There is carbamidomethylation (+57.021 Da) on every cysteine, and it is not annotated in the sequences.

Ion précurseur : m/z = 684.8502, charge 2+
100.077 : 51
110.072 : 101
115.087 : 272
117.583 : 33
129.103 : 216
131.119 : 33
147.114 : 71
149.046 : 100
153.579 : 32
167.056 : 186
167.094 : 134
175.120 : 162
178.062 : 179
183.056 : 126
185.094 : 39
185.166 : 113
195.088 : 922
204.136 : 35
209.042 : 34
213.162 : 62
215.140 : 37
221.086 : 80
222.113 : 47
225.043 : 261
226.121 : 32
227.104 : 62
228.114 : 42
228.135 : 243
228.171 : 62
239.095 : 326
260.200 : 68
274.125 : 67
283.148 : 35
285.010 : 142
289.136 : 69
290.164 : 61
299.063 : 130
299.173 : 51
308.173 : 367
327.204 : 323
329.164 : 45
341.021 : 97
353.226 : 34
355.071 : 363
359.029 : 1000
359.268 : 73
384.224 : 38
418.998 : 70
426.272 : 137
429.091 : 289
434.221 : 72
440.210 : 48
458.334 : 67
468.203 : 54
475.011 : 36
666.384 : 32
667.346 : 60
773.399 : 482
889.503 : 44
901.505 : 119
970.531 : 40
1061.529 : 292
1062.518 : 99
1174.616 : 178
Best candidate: GHLCKPIEMQR [99%]
PTMs: only the fixed ones | Formula: C57H97N19O16S2 | Precursor error: +4.1 ppm | Share of listed intensity explained: 33% | Backbone bonds with an ion: 6 of 10 | From protein: Uncharacterized protein (KsCSTR_32730, Q1Q4L1) | Location: 17-27 | Neutral mass: 1367.686 Da | Residues the ladder does not order: G1-H2, P6-E8, M9-Q10
Interpreted peaks:
m/z 110.072: immonium H
m/z 167.094: a_2
m/z 175.120: y_1
m/z 195.088: b_2
m/z 290.164: b_3-H2O
m/z 308.173: b_3
m/z 434.221: y_3
m/z 440.210: a_4
m/z 468.203: b_4
m/z 773.399: y_6
m/z 901.505: y_7
m/z 1061.529: y_8
m/z 1174.616: y_9

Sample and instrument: Species in the dataset: Candidatus Kuenenia stuttgartensis and Candidatus Brocadia sapporoensis. The protein sample was treated with trypsin for digestion. Acquisition details: instrument Q Exactive, fragmentation HCD.